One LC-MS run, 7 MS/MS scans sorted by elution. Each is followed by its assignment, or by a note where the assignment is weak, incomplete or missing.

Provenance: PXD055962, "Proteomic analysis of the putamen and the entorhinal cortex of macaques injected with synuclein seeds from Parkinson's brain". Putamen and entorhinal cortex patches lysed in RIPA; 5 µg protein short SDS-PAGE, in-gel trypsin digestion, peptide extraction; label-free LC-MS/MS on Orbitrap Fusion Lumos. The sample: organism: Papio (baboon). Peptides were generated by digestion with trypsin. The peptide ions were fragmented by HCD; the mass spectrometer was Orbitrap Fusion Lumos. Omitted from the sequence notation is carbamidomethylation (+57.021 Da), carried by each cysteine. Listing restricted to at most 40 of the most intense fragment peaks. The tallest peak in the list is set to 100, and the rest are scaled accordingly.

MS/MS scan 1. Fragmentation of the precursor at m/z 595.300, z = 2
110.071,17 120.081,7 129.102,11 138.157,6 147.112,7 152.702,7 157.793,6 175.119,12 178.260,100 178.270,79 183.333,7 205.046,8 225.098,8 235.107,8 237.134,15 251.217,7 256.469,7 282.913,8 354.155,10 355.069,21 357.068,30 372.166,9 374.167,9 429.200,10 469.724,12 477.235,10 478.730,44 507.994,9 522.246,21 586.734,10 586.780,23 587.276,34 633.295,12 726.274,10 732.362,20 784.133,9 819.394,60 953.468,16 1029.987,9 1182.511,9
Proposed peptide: no peptide assigned

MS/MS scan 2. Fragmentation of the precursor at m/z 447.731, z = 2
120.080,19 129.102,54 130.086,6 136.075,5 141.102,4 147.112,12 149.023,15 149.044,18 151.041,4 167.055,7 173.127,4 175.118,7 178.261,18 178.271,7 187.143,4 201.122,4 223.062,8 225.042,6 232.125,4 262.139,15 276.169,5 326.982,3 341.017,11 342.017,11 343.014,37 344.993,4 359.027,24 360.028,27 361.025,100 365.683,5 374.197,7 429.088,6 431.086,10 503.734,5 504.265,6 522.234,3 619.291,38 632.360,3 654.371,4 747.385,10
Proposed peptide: FKDLEDK - confident
Cleavages seen: 5 of 6; Order taken from the database: L4-E5
Ions assigned: Imm-F at 120.080, y1-H2O at 129.102, y1-NH3 at 130.086, y1 at 147.112, y2 at 262.139, b2 at 276.169, y6-NH3^2 at 365.683, y6^2 at 374.197, y4 at 504.265, y5 at 619.291, y6 at 747.385

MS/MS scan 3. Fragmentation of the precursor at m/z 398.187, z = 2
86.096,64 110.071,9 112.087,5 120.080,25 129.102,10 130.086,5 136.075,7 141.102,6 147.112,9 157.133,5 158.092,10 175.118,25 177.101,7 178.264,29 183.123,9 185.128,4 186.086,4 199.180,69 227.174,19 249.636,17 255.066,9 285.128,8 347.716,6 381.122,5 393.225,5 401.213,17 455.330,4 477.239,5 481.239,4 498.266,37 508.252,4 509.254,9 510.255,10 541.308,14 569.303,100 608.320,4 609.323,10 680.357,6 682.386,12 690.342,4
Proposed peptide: no reliable match

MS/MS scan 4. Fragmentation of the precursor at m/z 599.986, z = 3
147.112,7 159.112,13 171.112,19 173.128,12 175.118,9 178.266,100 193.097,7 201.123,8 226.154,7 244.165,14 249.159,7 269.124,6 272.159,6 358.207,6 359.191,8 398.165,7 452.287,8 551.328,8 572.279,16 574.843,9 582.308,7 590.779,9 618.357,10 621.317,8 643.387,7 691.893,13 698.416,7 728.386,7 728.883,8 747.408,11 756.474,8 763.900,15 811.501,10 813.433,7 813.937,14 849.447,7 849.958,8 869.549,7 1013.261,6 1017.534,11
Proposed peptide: EGTQFSSHLINLLNPK - confident
Cleavages seen: 8 of 15; Order taken from the database: E1-Q4, S7-L9, N11-L13
Ions assigned: y1 at 147.112, y2-H2O at 226.154, y2 at 244.165, y3 at 358.207, b4-H2O at 398.165, y10^2 at 574.843, y11^2 at 618.357, y12^2 at 691.893, y6 at 698.416, y13-NH3^2 at 747.408, y7 at 811.501

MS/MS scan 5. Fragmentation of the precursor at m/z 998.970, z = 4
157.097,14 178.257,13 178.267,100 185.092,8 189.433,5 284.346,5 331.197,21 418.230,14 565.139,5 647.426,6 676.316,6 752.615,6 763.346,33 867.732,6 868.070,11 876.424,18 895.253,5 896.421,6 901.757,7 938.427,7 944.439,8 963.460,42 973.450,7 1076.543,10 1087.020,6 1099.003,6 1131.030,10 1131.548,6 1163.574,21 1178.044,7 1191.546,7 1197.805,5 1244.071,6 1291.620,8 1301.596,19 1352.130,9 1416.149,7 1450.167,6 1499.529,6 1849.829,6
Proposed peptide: SPYGLTEQYLHTDRWPEVSPEDTQSLSLSEESPSK - probable
Cleavages seen: 10 of 34; Order taken from the database: S1-P2, Y3-V18, S19-D22, T23-Q24, S27-L28, P33-K35
Ions assigned: a2 at 157.097, b2 at 185.092, y3 at 331.197, y4 at 418.230, y6 at 676.316, y7 at 763.346, b22^3 at 867.732, b22^3 M+1 at 868.070, y9 at 963.460, y10 at 1076.543, b18^2 at 1087.020, y11 at 1163.574, b25-H2O^2 at 1450.167

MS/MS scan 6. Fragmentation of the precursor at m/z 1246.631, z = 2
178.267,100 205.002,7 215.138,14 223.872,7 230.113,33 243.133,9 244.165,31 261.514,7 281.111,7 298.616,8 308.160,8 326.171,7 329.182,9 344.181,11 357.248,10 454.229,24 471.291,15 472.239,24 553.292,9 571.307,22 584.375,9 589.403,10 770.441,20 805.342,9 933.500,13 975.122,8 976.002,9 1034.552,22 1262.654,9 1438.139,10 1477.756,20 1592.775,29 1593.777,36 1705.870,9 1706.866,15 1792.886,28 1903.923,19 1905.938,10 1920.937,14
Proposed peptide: no confident match
Part of the spectrum fits: EITQVQSLDTNDITYADLNLPK (2+, m/z 1246.13): b2 at 243.133, y2 at 244.165, b3 at 344.181, y3 at 357.248, y4 at 471.291, b4 at 472.239, b5 at 571.307, y5 at 584.375, y7 at 770.441, y8 at 933.500, y9 at 1034.552, y13 at 1477.756, y14 at 1592.775, y15 at 1705.870, y16 at 1792.886

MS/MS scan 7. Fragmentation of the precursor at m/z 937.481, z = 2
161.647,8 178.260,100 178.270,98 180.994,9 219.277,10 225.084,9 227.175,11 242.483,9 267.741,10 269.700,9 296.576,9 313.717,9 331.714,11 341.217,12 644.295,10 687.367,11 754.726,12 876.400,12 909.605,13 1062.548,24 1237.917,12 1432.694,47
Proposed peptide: LLNTPDGTPFTWWIGR - probable
Cleavages seen: 4 of 15; Order taken from the database: P5-T8, P9-R16
Ions assigned: b2 at 227.175, b3 at 341.217, y8 at 1062.548, y12 at 1432.694